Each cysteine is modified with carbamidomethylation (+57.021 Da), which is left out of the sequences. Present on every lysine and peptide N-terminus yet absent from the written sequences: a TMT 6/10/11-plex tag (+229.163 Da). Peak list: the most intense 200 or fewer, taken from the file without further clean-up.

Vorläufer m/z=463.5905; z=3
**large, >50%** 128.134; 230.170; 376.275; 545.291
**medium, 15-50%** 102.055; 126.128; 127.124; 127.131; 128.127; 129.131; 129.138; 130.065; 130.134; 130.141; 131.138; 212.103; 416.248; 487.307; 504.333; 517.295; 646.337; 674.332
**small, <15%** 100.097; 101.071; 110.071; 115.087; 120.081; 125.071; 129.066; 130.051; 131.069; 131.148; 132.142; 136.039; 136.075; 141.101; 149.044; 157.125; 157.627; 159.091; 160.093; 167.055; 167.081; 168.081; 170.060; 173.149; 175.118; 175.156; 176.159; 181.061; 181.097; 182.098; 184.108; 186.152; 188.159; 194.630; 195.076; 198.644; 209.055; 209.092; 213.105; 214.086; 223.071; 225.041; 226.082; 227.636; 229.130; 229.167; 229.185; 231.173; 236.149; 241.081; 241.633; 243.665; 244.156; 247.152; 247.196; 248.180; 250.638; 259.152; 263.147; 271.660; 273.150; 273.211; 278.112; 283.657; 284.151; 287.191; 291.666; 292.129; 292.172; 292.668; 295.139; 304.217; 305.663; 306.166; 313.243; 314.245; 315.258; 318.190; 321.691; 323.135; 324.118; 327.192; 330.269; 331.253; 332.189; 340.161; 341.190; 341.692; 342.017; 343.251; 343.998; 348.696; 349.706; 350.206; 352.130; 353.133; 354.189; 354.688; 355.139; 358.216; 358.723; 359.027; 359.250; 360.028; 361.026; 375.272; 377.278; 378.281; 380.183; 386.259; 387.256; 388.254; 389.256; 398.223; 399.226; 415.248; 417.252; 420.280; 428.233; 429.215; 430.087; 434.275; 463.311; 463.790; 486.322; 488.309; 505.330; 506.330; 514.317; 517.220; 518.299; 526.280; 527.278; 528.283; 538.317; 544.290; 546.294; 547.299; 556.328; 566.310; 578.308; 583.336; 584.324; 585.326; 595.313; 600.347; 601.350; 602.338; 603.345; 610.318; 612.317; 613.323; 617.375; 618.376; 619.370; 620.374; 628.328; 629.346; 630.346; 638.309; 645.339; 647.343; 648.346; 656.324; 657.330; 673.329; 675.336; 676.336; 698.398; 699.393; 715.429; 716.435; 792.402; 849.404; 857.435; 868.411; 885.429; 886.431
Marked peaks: 101.071 is Imm-Q, 102.055 is Imm-E, 126.128 is reporter, 127.124 is reporter, 127.131 is reporter, 128.127 is reporter, 128.134 is reporter, 129.131 is reporter, 129.138 is reporter, 130.134 is reporter, 130.141 is reporter, 131.138 is reporter, 131.148 is reporter, 132.142 is reporter iso1, 159.091 is Imm-W, 160.093 is Imm-W iso1, 184.108 is int(PN-CO), 212.103 is int(PN), 213.105 is int(PN) iso1, 230.170 is cleaved tag, 231.173 is cleaved tag iso1, 244.156 is y2-NH3++, 340.161 is int(PNQ), 349.706 is y4-NH3++, 350.206 is y4-NH3++ iso1, 358.216 is y4++, 359.250 is y1-NH3, 376.275 is y1, 377.278 is y1 iso1, 378.281 is y1 iso2, 388.254 is a1, 389.256 is a1 iso1, 416.248 is b1, 417.252 is b1 iso1, 486.322 is y2-H2O, 487.307 is y2-NH3, 488.309 is y2-NH3 iso1, 504.333 is y2, 517.295 is a2, 518.299 is a2 iso1, 527.278 is b2-H2O, 528.283 is b2-H2O iso1, 545.291 is b2, 546.294 is b2 iso1, 547.299 is b2 iso2, 601.350 is y3-NH3, 618.376 is y3, 646.337 is a3, 647.343 is a3 iso1, 648.346 is a3 iso2, 656.324 is b3-H2O, 657.330 is b3-H2O iso1, 674.332 is b3, 675.336 is b3 iso1, 676.336 is b3 iso2, 698.398 is y4-NH3, 715.429 is y4, 716.435 is y4 iso1, 857.435 is a5, 885.429 is b5, 886.431 is b5 iso1
ID: WEEPNQK
Estimated probability: 0.99
Modifications: only the fixed ones; Calculated mass: 1387.7502 Da; Bonds covered: 6 of 6; Stretches of unproven order: none

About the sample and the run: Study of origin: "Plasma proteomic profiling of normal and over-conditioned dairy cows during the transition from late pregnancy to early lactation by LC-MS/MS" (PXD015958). Sample: Bos taurus. The sample: strain: Holstein; material: blood plasma. The protein sample was treated with trypsin for digestion. The instrument used was Q Exactive Plus.